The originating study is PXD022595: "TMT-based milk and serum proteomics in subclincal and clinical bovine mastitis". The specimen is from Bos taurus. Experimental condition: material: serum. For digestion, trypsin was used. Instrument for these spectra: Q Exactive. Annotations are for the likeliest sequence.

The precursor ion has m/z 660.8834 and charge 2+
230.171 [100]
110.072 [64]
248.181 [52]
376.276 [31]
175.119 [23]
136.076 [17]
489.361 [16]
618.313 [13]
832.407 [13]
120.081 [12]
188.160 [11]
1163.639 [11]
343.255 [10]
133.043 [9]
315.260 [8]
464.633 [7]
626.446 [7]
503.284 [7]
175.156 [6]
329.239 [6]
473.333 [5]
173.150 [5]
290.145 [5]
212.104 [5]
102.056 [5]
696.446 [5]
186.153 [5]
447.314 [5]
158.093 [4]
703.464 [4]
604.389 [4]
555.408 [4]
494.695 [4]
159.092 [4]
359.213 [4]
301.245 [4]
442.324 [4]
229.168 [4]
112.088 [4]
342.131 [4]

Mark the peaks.
| m/z | ion |
|---|---|
| 133.043 | Imm-C(cam) |
| 230.171 | cleaved tag |
| 315.260 | a1 |
| 343.255 | b1 |
| 376.276 | y1 |
| 489.361 | y2 |
| 503.284 | b2 |
| 604.389 | y3 |
| 618.313 | b3 |
| 832.407 | b5 |

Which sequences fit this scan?
[TMT6plex]-LC[Carbamidomethyl]DVDLK[TMT6plex]
Posterior probability: 0.99
Close rivals: none in contention

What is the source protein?
Coagulation factor XII (F12, P98140), residues 208 to 214.

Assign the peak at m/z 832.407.
The m/z 832.407 peak is b5, meaning the first 5 residues (LCDVD), charge 1+.

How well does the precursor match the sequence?
theoretical_mz=660.8835; error=-0.2 ppm.